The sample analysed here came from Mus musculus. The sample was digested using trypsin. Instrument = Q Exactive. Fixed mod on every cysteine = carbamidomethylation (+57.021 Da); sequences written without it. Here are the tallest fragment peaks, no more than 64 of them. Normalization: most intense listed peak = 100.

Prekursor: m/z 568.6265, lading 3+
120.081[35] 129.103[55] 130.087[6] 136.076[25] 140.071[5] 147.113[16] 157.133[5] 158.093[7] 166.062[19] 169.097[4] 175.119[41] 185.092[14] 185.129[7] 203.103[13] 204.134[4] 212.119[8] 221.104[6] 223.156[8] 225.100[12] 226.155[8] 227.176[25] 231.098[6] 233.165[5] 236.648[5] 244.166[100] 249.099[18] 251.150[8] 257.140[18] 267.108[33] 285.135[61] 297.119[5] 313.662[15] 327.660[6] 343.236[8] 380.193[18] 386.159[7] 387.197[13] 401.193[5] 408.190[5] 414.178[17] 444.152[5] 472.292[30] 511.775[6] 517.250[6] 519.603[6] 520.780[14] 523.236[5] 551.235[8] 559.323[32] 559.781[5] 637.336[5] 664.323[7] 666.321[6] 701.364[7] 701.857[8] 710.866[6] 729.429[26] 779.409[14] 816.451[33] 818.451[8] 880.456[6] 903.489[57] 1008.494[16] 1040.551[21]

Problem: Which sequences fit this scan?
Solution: FHEHIHSSGLSPSLR [0.99]

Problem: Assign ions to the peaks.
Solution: {"F immonium": 120.081, "y1-17": 158.093, "y1": 175.119, "int(SP)": 185.092, "int(HI-28)": 223.156, "int(HS)": 225.100, "y4^2": 236.648, "int(HE-18)": 249.099, "int(HI)": 251.150, "a2": 257.140, "int(HE)": 267.108, "b2": 285.135, "int(EHI)": 380.193, "b6^2": 401.193, "b3": 414.178, "y4": 472.292, "y10-18^2": 511.775, "int(HEHI)": 517.250, "y14^3": 519.603, "y10^2": 520.780, "b4": 551.235, "y5": 559.323, "y12-17^2": 637.336, "b5": 664.323, "y13-18^2": 701.364, "y13-17^2": 701.857, "y7": 729.429, "y9": 903.489, "y10": 1040.551}